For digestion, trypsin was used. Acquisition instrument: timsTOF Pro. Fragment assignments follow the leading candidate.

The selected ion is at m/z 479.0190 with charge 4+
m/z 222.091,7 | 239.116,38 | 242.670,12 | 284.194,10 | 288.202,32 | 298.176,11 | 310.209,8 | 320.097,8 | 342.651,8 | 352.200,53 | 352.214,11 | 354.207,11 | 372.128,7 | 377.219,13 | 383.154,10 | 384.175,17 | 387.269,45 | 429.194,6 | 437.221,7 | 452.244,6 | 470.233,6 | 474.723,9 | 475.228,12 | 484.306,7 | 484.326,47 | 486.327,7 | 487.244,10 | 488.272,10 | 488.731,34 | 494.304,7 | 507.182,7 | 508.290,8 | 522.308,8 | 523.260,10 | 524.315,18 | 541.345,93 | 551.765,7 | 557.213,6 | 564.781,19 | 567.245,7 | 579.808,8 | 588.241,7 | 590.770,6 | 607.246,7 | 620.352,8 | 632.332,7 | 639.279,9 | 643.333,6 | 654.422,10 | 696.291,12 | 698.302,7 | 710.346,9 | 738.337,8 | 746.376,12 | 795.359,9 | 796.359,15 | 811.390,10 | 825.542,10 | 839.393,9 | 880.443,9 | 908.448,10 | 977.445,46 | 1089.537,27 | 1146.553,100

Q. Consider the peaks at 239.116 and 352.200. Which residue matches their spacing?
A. For a gap of 113.084, the match is leucine or isoleucine (L/I), with residue mass 113.084.

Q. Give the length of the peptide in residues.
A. The peptide is 18 residues long.

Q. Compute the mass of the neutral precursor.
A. In daltons, 1912.047, from (m/z − 1.00728) × 4.

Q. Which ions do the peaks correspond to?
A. {"1146.553": "b11", "541.345": "y5", "352.200": "b3", "484.326": "y4", "387.269": "y3", "239.116": "b2", "488.731": "b9++", "288.202": "y2", "1089.537": "b10", "564.781": "b11-H2O++", "524.315": "y5-NH3", "242.670": "y4++", "488.272": "y14+++", "654.422": "y6", "839.393": "b8", "710.346": "b7", "508.290": "b5"}

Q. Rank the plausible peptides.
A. THIVGSDEHLGILGPVIR [confident, 99%]

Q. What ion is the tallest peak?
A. Peak at m/z 1146.553, assigned b11: the first 11 residues (THIVGSDEHLG), charge 1+.

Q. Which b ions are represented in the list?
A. b2, b3, b5, b7, b8, b9, b10 and b11.